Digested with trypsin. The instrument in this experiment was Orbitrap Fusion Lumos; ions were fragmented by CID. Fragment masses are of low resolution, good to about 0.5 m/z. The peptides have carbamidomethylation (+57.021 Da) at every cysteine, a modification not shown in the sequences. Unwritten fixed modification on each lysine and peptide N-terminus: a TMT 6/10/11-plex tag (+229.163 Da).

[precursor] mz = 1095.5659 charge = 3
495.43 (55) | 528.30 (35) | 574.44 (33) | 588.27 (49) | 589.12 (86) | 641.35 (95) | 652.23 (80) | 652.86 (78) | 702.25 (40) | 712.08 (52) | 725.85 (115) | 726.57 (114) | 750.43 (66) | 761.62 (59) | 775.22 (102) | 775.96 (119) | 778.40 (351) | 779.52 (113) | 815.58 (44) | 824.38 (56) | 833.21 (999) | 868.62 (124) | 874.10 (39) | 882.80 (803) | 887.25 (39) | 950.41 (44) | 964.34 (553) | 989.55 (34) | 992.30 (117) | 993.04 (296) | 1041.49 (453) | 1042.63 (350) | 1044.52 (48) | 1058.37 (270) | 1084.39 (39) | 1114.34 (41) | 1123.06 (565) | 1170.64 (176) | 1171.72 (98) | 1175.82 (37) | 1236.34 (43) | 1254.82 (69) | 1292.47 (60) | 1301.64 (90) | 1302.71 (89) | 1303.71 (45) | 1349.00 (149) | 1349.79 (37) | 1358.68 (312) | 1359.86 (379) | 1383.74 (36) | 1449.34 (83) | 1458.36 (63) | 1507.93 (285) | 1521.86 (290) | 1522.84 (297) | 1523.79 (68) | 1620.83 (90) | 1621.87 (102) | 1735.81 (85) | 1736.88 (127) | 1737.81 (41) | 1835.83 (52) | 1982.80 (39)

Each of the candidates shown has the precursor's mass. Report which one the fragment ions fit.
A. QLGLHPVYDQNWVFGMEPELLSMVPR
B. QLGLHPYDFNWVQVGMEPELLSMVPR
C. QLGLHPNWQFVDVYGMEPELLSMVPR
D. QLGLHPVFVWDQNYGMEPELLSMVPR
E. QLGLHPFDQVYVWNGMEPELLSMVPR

(C)

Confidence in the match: very strong
Annotated peaks:
495.43  b(7) 2+
528.30  b(3)
588.27  b(8) 2+
589.12  y(5)
641.35  b(4)
702.25  y(6)
725.85  b(10) 2+
750.43  a(5)
778.40  b(5)
779.52  b(5) isotope
815.58  y(7)
833.21  b(12) 2+
868.62  y(15) 2+
882.80  b(13) 2+
964.34  b(14) 2+
989.55  b(7)
992.30  b(15) 2+
1041.49  y(9)
1042.63  y(9) isotope
1058.37  b(16) 2+
1170.64  y(10)
1171.72  y(10) isotope
1175.82  b(8)
1292.47  b(20) 2+
1301.64  y(11)
1302.71  y(11) isotope
1349.00  b(21) 2+
1358.68  y(12)
1521.86  y(13) or a(11)
1620.83  y(14)
1621.87  y(14) isotope
1735.81  y(15)